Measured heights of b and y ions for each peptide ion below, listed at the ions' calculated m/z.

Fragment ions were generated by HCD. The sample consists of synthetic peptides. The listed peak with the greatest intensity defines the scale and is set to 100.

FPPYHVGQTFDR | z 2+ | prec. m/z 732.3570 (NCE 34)
	175.119 : 36 "y(1)"
	245.128 : 15 "b(2)"
	480.238 : 18 "y(8)^2"
	505.245 : 6 "b(4)"
	561.770 : 5 "y(9)^2"
	610.296 : 19 "y(10)^2"
	658.823 : 83 "y(11)^2"
	723.342 : 39 "y(6)"
	822.410 : 24 "y(7)"
	959.469 : 25 "y(8)"
	1122.533 : 19 "y(9)"
	1219.585 : 100 "y(10)"

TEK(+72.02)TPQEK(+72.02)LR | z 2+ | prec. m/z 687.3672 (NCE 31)
	175.119 : 74 "y(1)"
	231.098 : 9 "b(2)"
	288.203 : 7 "y(2)"
	315.161 : 6 "b(5)^2"
	373.214 : 11 "y(5)^2"
	421.740 : 11 "y(6)^2"
	431.214 : 37 "b(3)"
	472.264 : 3 "y(7)^2"
	488.319 : 7 "y(3)"
	532.261 : 11 "b(4)"
	572.322 : 6 "y(8)^2"
	617.362 : 5 "y(4)"
	629.314 : 1 "b(5)"
	636.843 : 1 "y(9)^2"
	842.473 : 100 "y(6)"
	943.521 : 30 "y(7)"
	1086.531 : 1 "b(8)"
	1143.637 : 13 "y(8)"

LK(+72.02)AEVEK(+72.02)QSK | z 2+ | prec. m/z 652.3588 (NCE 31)
	147.113 : 14 "y(1)"
	234.145 : 7 "y(2)"
	314.207 : 54 "b(2)"
	346.185 : 2 "y(5)^2"
	362.203 : 7 "y(3)"
	385.245 : 15 "b(3)"
	395.719 : 2 "y(6)^2"
	460.240 : 1 "y(7)^2"
	562.320 : 11 "y(4)"
	595.817 : 8 "y(9)^2"
	691.362 : 19 "y(5)"
	742.398 : 1 "b(6)"
	790.430 : 20 "y(6)"
	919.473 : 23 "y(7)"
	990.510 : 100 "y(8)"
	1070.573 : 1 "b(8)"
	1190.626 : 3 "y(9)"

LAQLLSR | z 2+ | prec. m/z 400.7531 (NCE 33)
	175.119 : 100 "y(1)"
	185.128 : 32 "b(2)"
	262.151 : 45 "y(2)"
	313.187 : 22 "b(3)"
	375.235 : 63 "y(3)"
	488.319 : 92 "y(4)"
	616.378 : 100 "y(5)"
	687.415 : 100 "y(6)"

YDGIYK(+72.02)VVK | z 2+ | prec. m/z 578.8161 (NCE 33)
	147.113 : 94 "y(1)"
	246.181 : 29 "y(2)"
	279.098 : 95 "b(2)"
	336.119 : 82 "b(3)"
	345.250 : 45 "y(3)"
	449.203 : 8 "b(4)"
	545.366 : 34 "y(4)"
	708.429 : 100 "y(5)"
	821.513 : 6 "y(6)"
	878.535 : 60 "y(7)"
	993.562 : 30 "y(8)"